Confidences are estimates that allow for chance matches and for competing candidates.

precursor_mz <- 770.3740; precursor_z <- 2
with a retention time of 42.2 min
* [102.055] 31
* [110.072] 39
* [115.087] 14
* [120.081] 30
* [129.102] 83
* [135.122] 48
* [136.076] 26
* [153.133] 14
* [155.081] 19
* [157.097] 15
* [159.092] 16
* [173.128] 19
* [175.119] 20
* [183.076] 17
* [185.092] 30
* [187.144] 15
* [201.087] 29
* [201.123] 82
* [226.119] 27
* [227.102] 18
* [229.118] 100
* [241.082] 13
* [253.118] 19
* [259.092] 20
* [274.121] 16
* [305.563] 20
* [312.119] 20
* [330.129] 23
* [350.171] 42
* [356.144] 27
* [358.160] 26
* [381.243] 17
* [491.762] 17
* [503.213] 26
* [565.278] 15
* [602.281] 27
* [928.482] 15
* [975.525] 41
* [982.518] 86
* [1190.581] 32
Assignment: VEEAEPEEFVVEK(+6.02)
Posterior probability: 0.40
Alternative assignments: other (prob. 0.60)
Precursor neutral mass: 1538.733 Da
Peaks accounted for:
229.12	b2
982.52	y8
201.12	a2
135.12	y1-H2O
102.06	imm. E
120.08	imm. F
356.14	internal-EPE
602.28	internal-PEEFV
358.16	b3
503.21	internal-PEEF
330.13	internal-EEA
312.12	internal-EEA-H2O
491.76	y8(2+)
381.24	y3
153.13	y1

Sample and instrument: The sample is from Mus musculus. Sample details: treatment: pulsed SILAC heavy lysine diet. The proteins had been digested by trypsin. Fragmentation type: HCD.